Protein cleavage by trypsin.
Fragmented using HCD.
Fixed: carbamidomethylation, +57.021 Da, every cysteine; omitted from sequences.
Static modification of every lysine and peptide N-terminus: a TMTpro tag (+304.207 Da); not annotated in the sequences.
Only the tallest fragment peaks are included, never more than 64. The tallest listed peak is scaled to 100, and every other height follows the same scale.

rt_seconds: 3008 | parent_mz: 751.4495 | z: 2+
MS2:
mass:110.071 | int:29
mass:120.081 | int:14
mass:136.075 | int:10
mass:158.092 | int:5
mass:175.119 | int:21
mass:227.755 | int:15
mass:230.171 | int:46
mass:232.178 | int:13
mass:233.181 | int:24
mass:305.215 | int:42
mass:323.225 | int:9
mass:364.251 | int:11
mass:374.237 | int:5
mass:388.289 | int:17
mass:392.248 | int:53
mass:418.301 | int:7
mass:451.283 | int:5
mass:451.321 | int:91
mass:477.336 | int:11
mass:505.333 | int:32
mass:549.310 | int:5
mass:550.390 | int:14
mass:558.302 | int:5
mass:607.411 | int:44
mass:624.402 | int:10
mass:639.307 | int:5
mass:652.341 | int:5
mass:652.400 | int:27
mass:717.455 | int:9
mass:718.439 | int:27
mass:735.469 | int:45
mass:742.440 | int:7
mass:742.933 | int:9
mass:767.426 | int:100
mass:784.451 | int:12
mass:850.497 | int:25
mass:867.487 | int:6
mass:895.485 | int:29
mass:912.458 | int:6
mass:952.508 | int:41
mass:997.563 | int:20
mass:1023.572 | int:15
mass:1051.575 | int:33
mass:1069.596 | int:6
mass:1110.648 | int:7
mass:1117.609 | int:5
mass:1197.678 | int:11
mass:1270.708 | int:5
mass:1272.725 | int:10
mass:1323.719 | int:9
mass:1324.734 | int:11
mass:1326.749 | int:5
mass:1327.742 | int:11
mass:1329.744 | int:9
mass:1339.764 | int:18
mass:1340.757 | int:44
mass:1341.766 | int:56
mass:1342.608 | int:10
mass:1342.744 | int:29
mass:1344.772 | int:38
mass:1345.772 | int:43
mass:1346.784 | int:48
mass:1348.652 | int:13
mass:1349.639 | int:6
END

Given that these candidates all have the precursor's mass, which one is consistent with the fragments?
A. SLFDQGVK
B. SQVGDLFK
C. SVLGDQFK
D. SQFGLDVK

Candidate A.

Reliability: confident
Labelled peaks: 451.321 = y1, 550.390 = y2, 607.411 = y3, 735.469 = y4, 850.497 = y5, 997.563 = y6, 1110.648 = y7, 392.248 = b1, 505.333 = b2, 652.400 = b3, 767.426 = b4, 895.485 = b5, 952.508 = b6, 1051.575 = b7, 717.455 = y4-H2O, 718.439 = y4-NH3, 364.251 = a1, 477.336 = a2, 624.402 = a3, 867.487 = a5, 742.440 = p-H2O(2+), 742.933 = p-NH3(2+), 120.081 = imm F, 305.215 = intact tag